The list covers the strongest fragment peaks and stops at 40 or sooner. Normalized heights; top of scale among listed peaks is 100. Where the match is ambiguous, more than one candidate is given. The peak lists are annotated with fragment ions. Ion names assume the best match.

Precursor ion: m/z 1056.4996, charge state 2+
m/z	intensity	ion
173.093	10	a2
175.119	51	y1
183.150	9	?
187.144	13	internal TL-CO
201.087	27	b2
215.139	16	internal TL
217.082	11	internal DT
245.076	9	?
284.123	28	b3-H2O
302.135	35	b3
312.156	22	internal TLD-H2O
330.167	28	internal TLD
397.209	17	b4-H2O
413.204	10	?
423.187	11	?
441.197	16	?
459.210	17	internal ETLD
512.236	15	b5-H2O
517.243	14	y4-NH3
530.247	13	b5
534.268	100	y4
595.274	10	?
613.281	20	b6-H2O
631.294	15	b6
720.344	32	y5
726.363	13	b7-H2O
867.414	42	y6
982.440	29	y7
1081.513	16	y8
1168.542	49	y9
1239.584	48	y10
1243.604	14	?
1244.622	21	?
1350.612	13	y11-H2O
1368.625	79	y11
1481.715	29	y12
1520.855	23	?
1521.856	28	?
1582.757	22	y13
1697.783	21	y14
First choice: AETLDTIEASVDFWPFDR (confidence 0.99)
Formula: C96H138N22O32
Intensity explained: 85%
Bond coverage: 14 of 17
Precursor neutral mass: 2110.985 Da
Order not shown by the fragments: A1-E2, P15-D17

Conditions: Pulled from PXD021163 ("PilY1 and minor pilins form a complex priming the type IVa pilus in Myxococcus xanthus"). The sample was prepared from Myxococcus xanthus DK 1622. Sample conditions: strain: DK1622 derivative. Protease: trypsin. The instrument in this experiment was Q Exactive.